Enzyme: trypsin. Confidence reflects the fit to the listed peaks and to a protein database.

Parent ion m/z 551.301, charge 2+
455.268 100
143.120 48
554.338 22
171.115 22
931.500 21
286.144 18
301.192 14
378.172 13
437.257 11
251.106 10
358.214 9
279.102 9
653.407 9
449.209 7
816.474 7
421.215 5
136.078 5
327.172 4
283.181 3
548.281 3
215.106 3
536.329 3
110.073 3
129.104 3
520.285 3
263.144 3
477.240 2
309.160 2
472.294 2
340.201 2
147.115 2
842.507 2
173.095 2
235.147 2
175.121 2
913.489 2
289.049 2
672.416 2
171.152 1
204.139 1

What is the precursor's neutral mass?
Applying (m/z − 1.00728) × 2 yields 1100.587 Da.

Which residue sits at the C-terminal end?
That is lysine (K).

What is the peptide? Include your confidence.
AVDYVVPGPGK
How sure: very high
Close rivals: none in contention

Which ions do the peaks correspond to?
129.104 (y1-H2O) | 136.078 (imm Y) | 143.120 (a2) | 147.115 (y1) | 171.115 (b2) | 204.139 (y2) | 215.106 (int(VD)) | 235.147 (int(YV-CO)) | 251.106 (int(DY-CO)) | 263.144 (int(YV)) | 279.102 (int(DY)) | 283.181 (y3-H2O) | 286.144 (b3) | 301.192 (y3) | 309.160 (int(PGPG)) | 340.201 (y4-H2O) | 358.214 (y4) | 378.172 (int(VDY)) | 421.215 (a4) | 449.209 (b4) | 455.268 (y5) | 477.240 (int(VDYV)) | 520.285 (a5) | 548.281 (b5) | 554.338 (y6) | 653.407 (y7) | 816.474 (y8) | 913.489 (y9-H2O) | 931.500 (y9)